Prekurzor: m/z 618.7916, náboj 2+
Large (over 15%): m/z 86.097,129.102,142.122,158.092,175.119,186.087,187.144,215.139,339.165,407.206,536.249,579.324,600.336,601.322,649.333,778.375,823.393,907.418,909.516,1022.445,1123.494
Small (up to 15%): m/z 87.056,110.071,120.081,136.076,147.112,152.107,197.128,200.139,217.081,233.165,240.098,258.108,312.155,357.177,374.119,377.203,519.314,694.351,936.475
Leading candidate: LTDEEIEMTR, firm, 99%
Monoisotopic mass: 1235.5704 Da
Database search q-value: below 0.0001
From protein: Mitochondrial-processing peptidase subunit alpha (Pmpca, Q9DC61)
Protein positions: 175-184
Protein's organism: Mus musculus
Measured neutral mass: 1235.569 Da
Residues the ladder does not order: M8-T9
Peak assignments:
86.097	Imm-L/I
158.092	y1-NH3+
175.119	y1+
187.144	a2+
197.128	b2-H2O+
215.139	b2+
217.081	int(TD)
312.155	b3-H2O+
374.119	int(DEE)
407.206	y3+
536.249	y4+
649.333	y5+
778.375	y6+
907.418	y7+
1022.445	y8+
1123.494	y9+

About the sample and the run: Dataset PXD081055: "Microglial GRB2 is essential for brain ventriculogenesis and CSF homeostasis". organism=Mus musculus. Sample conditions: material: whole brain; genotype: microglia-specific Grb2 knockout (Cx3cr1-Cre Grb2 fl/fl); health: hydrocephalus. Proteins were subjected to digestion with trypsin. The instrument was Q Exactive Plus, and the fragmentation method was HCD.